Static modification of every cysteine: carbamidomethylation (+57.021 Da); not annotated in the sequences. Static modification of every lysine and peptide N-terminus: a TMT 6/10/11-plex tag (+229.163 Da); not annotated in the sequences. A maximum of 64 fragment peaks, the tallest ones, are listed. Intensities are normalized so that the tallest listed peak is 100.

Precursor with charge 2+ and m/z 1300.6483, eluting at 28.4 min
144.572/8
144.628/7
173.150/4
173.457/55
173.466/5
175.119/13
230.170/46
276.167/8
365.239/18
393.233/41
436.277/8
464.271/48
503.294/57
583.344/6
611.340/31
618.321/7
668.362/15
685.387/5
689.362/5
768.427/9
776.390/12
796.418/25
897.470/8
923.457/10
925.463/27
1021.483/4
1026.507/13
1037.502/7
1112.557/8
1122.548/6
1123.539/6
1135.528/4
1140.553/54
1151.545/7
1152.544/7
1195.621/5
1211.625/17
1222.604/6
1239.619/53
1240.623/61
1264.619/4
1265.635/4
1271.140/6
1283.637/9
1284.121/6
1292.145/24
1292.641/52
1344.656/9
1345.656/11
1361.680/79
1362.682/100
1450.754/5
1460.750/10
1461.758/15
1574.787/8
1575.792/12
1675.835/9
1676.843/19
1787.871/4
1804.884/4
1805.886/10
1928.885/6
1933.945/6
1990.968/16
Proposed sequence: YAFGQETNVPLNNFSADQVTR
Match confidence: 99%
Modified residues: only the fixed ones
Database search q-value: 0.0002
Protein: NADH dehydrogenase [ubiquinone] 1 alpha subcomplex subunit 2 (NDUFA2, O43678)
Measured neutral mass: 2599.282 Da
Order taken from the database: Q18-V19
Assigned peaks: 175.12 (y1), 276.17 (y2), 503.29 (y4), 618.32 (y5), 689.36 (y6), 776.39 (y7), 923.46 (y8), 1037.50 (y9), 1151.55 (y10), 1264.62 (y11), 1361.68 (y12), 1460.75 (y13), 1574.79 (y14), 1675.84 (y15), 1804.88 (y16), 393.23 (b1), 464.27 (b2), 611.34 (b3), 668.36 (b4), 796.42 (b5), 925.46 (b6), 1026.51 (b7), 1140.55 (b8), 1239.62 (b9), 1344.66 (y12-17), 1787.87 (y16-17), 1122.55 (b8-18), 1222.60 (b9-17), 365.24 (a1), 436.28 (a2), 583.34 (a3), 768.43 (a5), 897.47 (a6), 1112.56 (a8), 1211.63 (a9), 1292.15 (p-17^2), 230.17 (tag ion), 1152.54 (y10+i), 1240.62 (b9+i), 1292.64 (p-17^2+i), 1345.66 (y12-17+i), 1362.68 (y12+i), 1461.76 (y13+i), 1575.79 (y14+i), 1676.84 (y15+i)

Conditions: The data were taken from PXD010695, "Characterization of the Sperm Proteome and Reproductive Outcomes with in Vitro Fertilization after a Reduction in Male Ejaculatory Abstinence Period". Sample species: Homo sapiens. Sample details: material: sperm from semen; clinical group: normal. Proteolytic enzyme: trypsin. Acquired on Orbitrap Fusion with HCD.